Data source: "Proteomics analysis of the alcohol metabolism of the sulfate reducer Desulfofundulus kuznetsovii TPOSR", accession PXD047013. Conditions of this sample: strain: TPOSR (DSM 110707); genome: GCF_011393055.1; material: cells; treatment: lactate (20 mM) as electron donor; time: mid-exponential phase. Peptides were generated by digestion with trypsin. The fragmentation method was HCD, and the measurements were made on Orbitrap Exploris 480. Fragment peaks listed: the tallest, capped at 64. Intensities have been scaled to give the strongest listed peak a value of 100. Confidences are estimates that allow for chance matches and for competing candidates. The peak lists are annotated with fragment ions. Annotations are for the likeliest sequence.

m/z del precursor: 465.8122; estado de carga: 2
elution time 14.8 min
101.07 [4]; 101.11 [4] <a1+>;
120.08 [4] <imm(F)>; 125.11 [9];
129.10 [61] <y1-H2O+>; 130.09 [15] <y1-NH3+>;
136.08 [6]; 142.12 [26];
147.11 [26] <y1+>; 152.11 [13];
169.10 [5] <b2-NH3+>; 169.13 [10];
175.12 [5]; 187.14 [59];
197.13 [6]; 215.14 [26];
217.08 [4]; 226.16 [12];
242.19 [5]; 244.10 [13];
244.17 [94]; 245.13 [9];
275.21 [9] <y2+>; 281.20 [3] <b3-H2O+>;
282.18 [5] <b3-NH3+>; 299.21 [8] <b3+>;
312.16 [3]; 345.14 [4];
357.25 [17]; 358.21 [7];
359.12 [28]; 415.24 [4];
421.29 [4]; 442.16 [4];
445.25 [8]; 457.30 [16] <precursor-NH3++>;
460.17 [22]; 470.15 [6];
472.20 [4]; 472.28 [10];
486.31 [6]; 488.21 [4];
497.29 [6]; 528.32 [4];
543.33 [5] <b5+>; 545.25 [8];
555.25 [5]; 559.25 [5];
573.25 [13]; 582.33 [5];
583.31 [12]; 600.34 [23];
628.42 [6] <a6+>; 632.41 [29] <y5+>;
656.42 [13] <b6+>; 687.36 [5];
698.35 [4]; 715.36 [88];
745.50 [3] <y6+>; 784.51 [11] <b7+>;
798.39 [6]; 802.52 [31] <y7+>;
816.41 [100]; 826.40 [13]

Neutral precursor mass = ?
929.610 Da [(m/z − 1.00728) × 2].

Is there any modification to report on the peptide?
Modifications to report: none.

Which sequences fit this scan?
{"KGLPFIKK": "99%"}

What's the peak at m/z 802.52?
m/z 802.52 is y7+: the last 7 residues (GLPFIKK), charge 1+.

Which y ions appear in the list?
y1, y2, y5, y6 and y7.